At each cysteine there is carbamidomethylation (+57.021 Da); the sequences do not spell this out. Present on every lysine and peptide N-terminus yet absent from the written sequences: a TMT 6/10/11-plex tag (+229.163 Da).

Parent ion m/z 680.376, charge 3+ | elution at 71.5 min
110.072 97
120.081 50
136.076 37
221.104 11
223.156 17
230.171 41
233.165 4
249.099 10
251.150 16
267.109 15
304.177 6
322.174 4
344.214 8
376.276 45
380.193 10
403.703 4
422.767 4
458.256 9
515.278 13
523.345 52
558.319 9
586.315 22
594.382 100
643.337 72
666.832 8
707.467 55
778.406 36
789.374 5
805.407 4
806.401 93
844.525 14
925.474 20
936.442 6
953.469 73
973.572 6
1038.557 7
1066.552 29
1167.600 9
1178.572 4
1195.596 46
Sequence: NNGAGYFLEHLAFK (secure)
Molecular formula: C90[13C]8H145N21[15N]2O24
Calculated mass: 2038.1042 Da
Share of listed intensity explained: 97%
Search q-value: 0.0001
Species: Mus musculus
Order not fixed by the main ion series: none
Marked peaks: 110.072 imm(H), 120.081 imm(F), 136.076 imm(Y), 223.156 HL-CO internal, 230.171 tag ion, 249.099 EH-H2O internal, 251.150 HL internal, 267.109 EH internal, 344.214 b1, 376.276 y1, 380.193 LEH internal, 422.767 y5 2+, 458.256 b2, 515.278 b3, 523.345 y2, 558.319 a4, 586.315 b4, 594.382 y3, 643.337 b5, 666.832 b10 2+, 707.467 y4, 778.406 a6, 789.374 b6-NH3, 806.401 b6, 844.525 y5, 925.474 a7, 936.442 b7-NH3, 953.469 b7, 973.572 y6, 1038.557 a8, 1066.552 b8, 1167.600 a9, 1178.572 b9-NH3, 1195.596 b9

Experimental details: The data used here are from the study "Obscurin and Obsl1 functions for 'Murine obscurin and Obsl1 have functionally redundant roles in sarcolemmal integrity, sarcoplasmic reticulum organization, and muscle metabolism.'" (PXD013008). Taxonomy: Mus musculus. Conditions of this sample: run type: fraction series; material: soleus muscle. Cleavage enzyme: trypsin. Instrument used: LTQ Orbitrap Elite. Fragmentation used: HCD.